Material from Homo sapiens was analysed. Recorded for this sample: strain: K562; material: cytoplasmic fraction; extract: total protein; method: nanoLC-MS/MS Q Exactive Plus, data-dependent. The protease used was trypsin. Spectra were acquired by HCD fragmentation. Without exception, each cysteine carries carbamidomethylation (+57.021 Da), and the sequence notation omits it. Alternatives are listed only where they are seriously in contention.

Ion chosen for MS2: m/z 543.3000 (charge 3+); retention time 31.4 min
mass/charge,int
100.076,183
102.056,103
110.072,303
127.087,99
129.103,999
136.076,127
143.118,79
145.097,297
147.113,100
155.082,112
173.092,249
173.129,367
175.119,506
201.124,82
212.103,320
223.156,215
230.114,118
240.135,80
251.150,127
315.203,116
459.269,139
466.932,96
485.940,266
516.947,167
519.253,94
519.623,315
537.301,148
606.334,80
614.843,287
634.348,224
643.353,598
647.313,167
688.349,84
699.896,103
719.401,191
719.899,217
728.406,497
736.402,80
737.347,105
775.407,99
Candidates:
1. ATGLGPVDRVETTRR (0.90)
PTMs: none
Precursor mass error: -1.2 ppm
Share of listed intensity explained: 57%
Bonds covered: 7 of 14
Measured neutral mass: 1626.878 Da
Order not shown by the fragments: P6-D8, R9-R14
Annotated peaks:
102.056 immonium E
145.097 a2
155.082 b2-H2O
173.092 b2
175.119 y1
212.103 b3-H2O
230.114 b3
459.269 y7²⁺
466.932 y12³⁺
485.940 y13³⁺
519.623 y14³⁺
537.301 precursor-H2O³⁺
606.334 y10-NH3²⁺
614.843 y10²⁺
634.348 y11-H2O²⁺
643.353 y11²⁺
699.896 y12²⁺
719.401 y13-H2O²⁺
719.899 y13-NH3²⁺
728.406 y13²⁺